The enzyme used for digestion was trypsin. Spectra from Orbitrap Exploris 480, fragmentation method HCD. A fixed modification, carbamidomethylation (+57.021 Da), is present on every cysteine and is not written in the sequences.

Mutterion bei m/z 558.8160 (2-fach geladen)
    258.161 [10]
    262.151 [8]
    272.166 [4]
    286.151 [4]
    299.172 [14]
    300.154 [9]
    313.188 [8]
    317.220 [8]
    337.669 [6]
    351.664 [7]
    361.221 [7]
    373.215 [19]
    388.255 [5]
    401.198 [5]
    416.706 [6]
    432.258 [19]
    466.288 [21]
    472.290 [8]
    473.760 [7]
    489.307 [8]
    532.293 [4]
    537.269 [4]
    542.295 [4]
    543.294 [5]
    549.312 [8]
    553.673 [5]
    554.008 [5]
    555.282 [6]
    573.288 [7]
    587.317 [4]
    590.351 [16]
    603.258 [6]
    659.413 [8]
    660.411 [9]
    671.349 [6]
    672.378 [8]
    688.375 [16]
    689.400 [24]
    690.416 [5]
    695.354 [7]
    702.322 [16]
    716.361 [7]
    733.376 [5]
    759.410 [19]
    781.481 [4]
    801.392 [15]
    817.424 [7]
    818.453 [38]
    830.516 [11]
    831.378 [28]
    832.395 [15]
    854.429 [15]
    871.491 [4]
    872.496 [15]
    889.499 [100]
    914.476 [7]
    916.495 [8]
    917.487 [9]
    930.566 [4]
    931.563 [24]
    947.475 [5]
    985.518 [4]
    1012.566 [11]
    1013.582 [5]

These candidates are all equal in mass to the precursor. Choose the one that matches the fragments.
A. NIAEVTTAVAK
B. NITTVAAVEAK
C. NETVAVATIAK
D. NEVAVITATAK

Final answer: A, NIAEVTTAVAK. Compare the matched b and y ions: 7 for A, 1 for B, 0 for C and 0 for D.

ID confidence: very strong
Annotation: 299.17 = b3, 300.15 = internal AEV, 317.22 = y3, 388.26 = y4, 489.31 = y5, 590.35 = y6, 818.45 = y8, 871.49 = y9-H2O, 889.50 = y9
Likely interfering peptide: DKACQVVLAQQAVSR, 3+, precursor 558.30. Ions: 262.15 = y2, 361.22 = y3, 432.26 = y4, 603.26 = b5, 688.38 = y6, 702.32 = b6, 759.41 = y7, 801.39 = b7, 872.50 = y8, 914.48 = b8, 985.52 = b9